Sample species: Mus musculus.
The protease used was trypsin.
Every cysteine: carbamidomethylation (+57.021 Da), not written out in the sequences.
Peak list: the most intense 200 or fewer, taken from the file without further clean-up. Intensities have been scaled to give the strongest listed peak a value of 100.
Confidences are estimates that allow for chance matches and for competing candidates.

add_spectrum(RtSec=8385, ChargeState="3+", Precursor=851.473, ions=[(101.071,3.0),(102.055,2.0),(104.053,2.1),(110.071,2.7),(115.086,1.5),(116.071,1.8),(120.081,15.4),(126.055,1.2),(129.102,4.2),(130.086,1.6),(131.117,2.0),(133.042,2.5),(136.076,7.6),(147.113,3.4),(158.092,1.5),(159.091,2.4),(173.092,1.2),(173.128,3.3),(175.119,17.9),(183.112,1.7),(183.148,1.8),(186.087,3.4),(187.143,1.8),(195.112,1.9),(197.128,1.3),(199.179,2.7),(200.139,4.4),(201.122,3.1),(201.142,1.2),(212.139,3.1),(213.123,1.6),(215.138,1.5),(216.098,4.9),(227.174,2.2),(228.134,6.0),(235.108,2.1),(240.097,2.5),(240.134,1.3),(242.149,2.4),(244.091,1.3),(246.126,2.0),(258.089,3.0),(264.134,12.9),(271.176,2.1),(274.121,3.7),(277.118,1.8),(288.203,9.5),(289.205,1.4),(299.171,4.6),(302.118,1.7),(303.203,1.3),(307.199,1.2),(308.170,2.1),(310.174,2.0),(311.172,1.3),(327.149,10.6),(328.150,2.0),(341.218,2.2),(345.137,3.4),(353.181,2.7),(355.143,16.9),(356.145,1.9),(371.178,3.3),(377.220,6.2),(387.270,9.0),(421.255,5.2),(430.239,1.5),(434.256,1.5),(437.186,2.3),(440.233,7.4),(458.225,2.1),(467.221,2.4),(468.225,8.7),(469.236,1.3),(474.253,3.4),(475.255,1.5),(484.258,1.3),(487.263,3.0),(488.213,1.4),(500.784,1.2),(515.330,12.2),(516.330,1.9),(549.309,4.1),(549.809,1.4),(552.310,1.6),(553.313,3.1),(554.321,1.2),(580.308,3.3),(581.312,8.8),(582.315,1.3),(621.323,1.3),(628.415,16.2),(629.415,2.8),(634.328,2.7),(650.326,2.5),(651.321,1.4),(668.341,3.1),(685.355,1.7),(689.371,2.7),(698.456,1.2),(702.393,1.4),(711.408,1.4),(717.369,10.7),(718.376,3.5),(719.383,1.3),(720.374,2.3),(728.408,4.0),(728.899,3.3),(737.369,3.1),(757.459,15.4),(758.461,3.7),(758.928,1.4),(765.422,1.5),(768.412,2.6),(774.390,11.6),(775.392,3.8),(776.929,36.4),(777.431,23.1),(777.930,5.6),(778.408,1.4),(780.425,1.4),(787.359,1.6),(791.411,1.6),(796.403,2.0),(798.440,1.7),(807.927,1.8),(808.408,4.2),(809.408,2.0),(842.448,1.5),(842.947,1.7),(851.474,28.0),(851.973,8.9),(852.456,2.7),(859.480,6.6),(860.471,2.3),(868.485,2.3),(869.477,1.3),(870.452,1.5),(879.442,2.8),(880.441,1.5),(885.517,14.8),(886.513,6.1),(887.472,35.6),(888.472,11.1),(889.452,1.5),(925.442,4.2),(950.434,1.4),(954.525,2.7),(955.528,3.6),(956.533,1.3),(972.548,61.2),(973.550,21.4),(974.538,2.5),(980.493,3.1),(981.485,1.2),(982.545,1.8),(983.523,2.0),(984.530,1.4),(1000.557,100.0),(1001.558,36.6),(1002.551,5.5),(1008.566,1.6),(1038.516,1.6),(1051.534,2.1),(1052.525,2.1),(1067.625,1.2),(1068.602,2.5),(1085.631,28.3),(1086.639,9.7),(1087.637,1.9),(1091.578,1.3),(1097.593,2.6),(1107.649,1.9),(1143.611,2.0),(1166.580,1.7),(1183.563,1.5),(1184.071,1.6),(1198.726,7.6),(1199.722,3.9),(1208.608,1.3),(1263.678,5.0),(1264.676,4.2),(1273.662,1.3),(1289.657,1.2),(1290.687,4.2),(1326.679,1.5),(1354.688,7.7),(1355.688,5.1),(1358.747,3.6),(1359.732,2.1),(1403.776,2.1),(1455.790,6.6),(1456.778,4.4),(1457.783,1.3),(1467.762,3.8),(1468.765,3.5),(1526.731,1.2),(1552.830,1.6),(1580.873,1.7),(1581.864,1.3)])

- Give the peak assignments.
  y1 = 175.119, y2 = 288.203, y3 = 387.270, y4 = 515.330, y5 = 628.415, y6 = 757.459, y7 = 885.517, y8 = 972.548, y9 = 1085.631, y10 = 1198.726, y11 = 1358.747, y12 = 1455.790, y12^2+ = 728.408, y13^2+ = 776.929, b2 = 240.097, b3 = 353.181, b4 = 467.221, b5 = 580.308, b6 = 717.369, b7 = 774.390, b8 = 887.472, b9 = 1000.557, b9^2+ = 500.784, b10^2+ = 549.309, b12 = 1354.688, b14 = 1580.873, y1-NH3 = 158.092, y2-NH3 = 271.176, y7-NH3 = 868.485, y7-H2O^2+ = 434.256, y8-NH3 = 955.528, y9-H2O = 1067.625, y9-NH3 = 1068.602, y13-NH3^2+ = 768.412, b8-NH3 = 870.452, b9-H2O = 982.545, b9-NH3 = 983.523, a5 = 552.310, a6 = 689.371, a8 = 859.480, precursor^3+ = 851.474, int(IS-CO) = 173.128, int(IS-H2O) = 183.112, int(PP) = 195.112, int(LL-CO) = 199.179, int(LN-CO) = 200.139, int(IS) = 201.122, int(SQ) = 216.098, int(LL) = 227.174, int(LN) = 228.134, int(QL) = 242.149, int(CI-CO) = 246.126, int(PC) = 258.089, int(CI) = 274.121, int(IHG) = 308.170, int(LNI) = 341.218, int(PPC) = 355.143, int(PCI) = 371.178, int(IHGL) = 421.255, int(ISQE) = 458.225, int(LPPC) = 468.225, int(PCII) = 484.258, int(PPCII) = 581.312, int(PPCIIS) = 668.341, Imm-Q = 101.071, Imm-E = 102.055, Imm-H = 110.071, Imm-C(cam) = 133.042, int(LN-CO) iso1 = 201.142, y2 iso1 = 289.205, int(PPC) iso1 = 356.145, y4 iso1 = 516.330, b10^2+ iso1 = 549.809, int(PPCII) iso1 = 582.315, y5 iso1 = 629.415, b6 iso1 = 718.376, b6 iso2 = 719.383, y6 iso1 = 758.461, b7 iso1 = 775.392, y13^2+ iso1 = 777.431, y13^2+ iso2 = 777.930, y7 iso1 = 886.513, b8 iso1 = 888.472, y8-NH3 iso1 = 956.533, y8 iso1 = 973.550, b9-NH3 iso1 = 984.530, b9 iso1 = 1001.558, y9 iso1 = 1086.639, y9 iso2 = 1087.637, y10 iso1 = 1199.722, b12 iso1 = 1355.688, b14 iso1 = 1581.864

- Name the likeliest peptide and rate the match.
  1. [Gln->pyro-Glu]-QQLNIHGLLPPCIISQELQVLR (confidence 99%)